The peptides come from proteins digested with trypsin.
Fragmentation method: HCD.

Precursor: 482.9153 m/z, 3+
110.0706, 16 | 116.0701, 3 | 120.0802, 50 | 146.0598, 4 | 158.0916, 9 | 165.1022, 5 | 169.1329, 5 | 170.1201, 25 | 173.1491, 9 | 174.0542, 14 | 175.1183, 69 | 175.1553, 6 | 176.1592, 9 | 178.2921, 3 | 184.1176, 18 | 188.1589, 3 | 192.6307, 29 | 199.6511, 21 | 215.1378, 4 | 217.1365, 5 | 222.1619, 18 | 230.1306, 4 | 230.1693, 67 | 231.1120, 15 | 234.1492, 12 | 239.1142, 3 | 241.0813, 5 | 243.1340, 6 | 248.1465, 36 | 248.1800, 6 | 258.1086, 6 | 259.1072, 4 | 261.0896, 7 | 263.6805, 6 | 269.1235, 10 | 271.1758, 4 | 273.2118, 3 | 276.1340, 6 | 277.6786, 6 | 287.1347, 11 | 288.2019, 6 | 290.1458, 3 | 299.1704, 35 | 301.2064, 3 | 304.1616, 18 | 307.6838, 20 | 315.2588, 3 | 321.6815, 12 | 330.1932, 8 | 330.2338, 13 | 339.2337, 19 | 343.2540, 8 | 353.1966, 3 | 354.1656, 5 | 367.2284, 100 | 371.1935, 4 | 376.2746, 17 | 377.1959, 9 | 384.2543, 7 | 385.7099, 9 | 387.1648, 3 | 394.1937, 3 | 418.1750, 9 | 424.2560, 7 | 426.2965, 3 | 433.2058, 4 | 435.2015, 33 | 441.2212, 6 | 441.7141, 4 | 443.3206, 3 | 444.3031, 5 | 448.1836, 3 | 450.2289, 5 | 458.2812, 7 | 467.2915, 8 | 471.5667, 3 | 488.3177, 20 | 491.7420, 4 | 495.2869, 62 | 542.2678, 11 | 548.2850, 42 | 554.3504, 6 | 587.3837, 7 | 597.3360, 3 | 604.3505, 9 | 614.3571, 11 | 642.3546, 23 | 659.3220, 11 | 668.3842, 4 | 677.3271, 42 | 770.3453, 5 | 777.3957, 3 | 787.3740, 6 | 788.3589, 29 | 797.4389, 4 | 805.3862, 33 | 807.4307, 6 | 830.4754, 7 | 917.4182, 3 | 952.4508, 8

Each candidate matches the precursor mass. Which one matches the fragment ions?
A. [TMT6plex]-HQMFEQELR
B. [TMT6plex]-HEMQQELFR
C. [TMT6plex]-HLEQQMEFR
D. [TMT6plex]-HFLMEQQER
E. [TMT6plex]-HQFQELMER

It's E: [TMT6plex]-HQFQELMER.

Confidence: 99%
Fragment assignments: [(175.1183, "y1"), (304.1616, "y2"), (435.2015, "y3"), (548.2850, "y4"), (677.3271, "y5"), (805.3862, "y6"), (952.4508, "y7"), (367.2284, "b1"), (184.1176, "b1^2+"), (495.2869, "b2"), (248.1465, "b2^2+"), (642.3546, "b3"), (321.6815, "b3^2+"), (385.7099, "b4^2+"), (450.2289, "b5^2+"), (158.0916, "y1-NH3"), (287.1347, "y2-NH3"), (418.1750, "y3-NH3"), (659.3220, "y5-H2O"), (787.3740, "y6-H2O"), (788.3589, "y6-NH3"), (394.1937, "y6-H2O^2+"), (377.1959, "b4-NH3^2+"), (441.2212, "b5-H2O^2+"), (441.7141, "b5-NH3^2+"), (339.2337, "a1"), (467.2915, "a2"), (614.3571, "a3"), (215.1378, "int(EL-CO)"), (243.1340, "int(EL)"), (258.1086, "int(QE)"), (261.0896, "int(ME)"), (276.1340, "int(QF)"), (371.1935, "int(QEL)"), (110.0706, "immonium H"), (120.0802, "immonium F"), (230.1693, "intact tag")]